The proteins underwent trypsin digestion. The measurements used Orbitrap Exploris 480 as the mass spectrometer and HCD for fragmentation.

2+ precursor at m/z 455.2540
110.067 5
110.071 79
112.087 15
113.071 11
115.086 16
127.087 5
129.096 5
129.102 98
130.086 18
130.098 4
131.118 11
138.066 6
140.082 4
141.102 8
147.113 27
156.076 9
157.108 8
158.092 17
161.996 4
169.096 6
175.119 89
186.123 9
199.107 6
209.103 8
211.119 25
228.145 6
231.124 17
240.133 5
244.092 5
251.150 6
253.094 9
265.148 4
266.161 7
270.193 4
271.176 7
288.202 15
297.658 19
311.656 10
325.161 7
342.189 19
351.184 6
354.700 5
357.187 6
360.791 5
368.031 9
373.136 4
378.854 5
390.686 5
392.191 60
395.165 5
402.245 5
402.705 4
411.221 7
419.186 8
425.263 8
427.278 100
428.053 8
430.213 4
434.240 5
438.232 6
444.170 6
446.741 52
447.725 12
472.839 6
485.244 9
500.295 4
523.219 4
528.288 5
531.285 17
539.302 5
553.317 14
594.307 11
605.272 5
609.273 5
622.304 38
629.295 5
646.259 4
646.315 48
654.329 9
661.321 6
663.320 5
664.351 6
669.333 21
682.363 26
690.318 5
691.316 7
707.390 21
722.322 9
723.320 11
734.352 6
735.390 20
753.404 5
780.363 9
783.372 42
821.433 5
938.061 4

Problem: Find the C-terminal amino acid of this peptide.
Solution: Arginine, R.

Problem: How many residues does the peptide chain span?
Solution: The peptide is 7 residues long.

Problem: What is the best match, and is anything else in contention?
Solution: AREQHIR
ID confidence: high, 98%

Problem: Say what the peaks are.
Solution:
- 175.119: y1
- 288.202: y2
- 425.263: y3
- 553.317: y4
- 682.363: y5
- 228.145: b2
- 357.187: b3
- 485.244: b4
- 622.304: b5
- 311.656: b5++
- 735.390: b6
- 157.108: y1-H2O
- 158.092: y1-NH3
- 270.193: y2-H2O
- 271.176: y2-NH3
- 664.351: y5-H2O
- 821.433: y6-NH3
- 411.221: y6-NH3++
- 211.119: b2-NH3
- 605.272: b5-NH3
- 594.307: a5
- 707.390: a6
- 446.741: precursor-NH3++
- 395.165: internal EQH
- 110.071: imm. H
- 112.087: imm. R-NH3

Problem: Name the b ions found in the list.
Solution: b2, b3, b4, b5 and b6.